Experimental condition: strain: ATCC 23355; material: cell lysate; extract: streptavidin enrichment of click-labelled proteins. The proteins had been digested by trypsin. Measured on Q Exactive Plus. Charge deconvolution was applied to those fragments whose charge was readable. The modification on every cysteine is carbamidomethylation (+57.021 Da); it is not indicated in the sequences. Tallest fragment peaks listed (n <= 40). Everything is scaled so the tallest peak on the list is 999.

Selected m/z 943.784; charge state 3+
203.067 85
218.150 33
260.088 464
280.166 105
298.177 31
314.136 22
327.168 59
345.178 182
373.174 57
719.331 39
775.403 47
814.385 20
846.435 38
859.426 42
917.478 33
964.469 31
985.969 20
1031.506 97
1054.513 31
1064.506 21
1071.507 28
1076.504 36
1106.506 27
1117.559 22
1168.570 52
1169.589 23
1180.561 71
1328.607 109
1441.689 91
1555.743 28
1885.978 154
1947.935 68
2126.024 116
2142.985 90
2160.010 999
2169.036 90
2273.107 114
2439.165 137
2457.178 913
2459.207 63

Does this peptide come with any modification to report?
None.

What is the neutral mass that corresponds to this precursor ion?
2828.330 Da, where the mass equals 3 times (m/z − 1.00728).

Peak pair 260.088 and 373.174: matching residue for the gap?
Observed difference: 113.086. Matching residue: leucine or isoleucine (L/I). Residue mass: 113.084.

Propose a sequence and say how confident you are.
1) SDGLPSLPDTEYLLCHNAASNNELAK | 99%

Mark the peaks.
  218.150 y2
  775.403 y7
  846.435 y8
  917.478 y9
  1031.506 y10
  1168.570 y11
  1328.607 y12
  1441.689 y13
  859.426 y15 2+
  1947.935 y17
  2160.010 y19
  2273.107 y20
  1180.561 y21 2+
  2457.178 y22
  203.067 b2
  260.088 b3
  373.174 b4
  1071.507 b20 2+
  2142.985 y19-NH3
  2439.165 y22-H2O
  345.178 a4
  280.166 int(LPS-H2O)
  298.177 int(LPS)
  314.136 int(PDT)
  719.331 int(PDTEYL)

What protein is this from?
Probable HTH-type transcriptional regulator LrhA (lrhA, A0A7H8UEY4), residues 253 to 278.

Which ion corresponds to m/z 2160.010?
At m/z 2160.010: y19, corresponding to the last 19 residues (PDTEYLLCHNAASNNELAK), charge 1+.

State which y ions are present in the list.
y2, y7, y8, y9, y10, y11, y12, y13, y15, y17, y19, y20, y21 and y22.